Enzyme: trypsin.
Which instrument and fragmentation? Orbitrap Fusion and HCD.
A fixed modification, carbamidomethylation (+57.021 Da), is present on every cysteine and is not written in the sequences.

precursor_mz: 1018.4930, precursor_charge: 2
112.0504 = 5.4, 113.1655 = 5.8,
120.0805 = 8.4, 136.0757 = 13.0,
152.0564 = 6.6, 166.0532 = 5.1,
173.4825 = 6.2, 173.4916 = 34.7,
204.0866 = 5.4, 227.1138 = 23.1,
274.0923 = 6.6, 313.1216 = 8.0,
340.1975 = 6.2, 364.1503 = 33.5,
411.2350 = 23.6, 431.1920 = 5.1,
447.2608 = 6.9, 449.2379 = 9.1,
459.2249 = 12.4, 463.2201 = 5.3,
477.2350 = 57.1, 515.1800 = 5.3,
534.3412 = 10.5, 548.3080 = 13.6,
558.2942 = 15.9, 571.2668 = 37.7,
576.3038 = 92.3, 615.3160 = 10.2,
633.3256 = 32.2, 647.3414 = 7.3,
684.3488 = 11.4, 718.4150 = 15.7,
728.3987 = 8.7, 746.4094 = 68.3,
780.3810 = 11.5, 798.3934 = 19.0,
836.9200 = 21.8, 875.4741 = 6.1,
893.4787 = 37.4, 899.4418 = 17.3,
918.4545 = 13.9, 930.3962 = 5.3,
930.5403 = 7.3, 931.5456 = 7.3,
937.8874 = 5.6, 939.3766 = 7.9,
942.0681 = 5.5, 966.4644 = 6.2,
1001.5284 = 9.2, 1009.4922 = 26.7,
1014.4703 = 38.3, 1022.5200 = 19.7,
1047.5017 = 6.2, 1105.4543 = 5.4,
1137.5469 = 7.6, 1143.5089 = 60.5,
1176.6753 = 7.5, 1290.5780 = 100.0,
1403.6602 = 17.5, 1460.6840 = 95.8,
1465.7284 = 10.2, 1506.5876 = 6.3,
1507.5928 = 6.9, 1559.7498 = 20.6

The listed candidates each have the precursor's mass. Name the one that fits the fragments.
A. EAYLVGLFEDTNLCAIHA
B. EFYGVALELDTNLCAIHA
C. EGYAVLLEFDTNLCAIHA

A: EAYLVGLFEDTNLCAIHA. Matches (b and y ions) = 25 for A, 12 for B and 15 for C.

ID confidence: very high, 99%
Matched peaks: {"120.0805": "Imm-F", "136.0757": "Imm-Y", "227.1138": "y2", "340.1975": "y3", "364.1503": "b3", "411.2350": "y4", "447.2608": "int. AYLV", "449.2379": "a4", "459.2249": "b4-H2O", "477.2350": "b4", "548.3080": "a5", "558.2942": "b5-H2O", "571.2668": "y5", "576.3038": "b5", "615.3160": "b6-H2O", "633.3256": "b6", "684.3488": "y6", "718.4150": "a7", "728.3987": "b7-H2O", "746.4094": "b7", "780.3810": "y14++", "798.3934": "y7", "836.9200": "y15++", "875.4741": "b8-H2O", "893.4787": "b8", "899.4418": "y8", "918.4545": "y16++", "1009.4922": "prec-H2O++", "1014.4703": "y9", "1022.5200": "b9", "1137.5469": "b10", "1143.5089": "y10", "1290.5780": "y11", "1403.6602": "y12", "1460.6840": "y13", "1465.7284": "b13", "1559.7498": "y14"}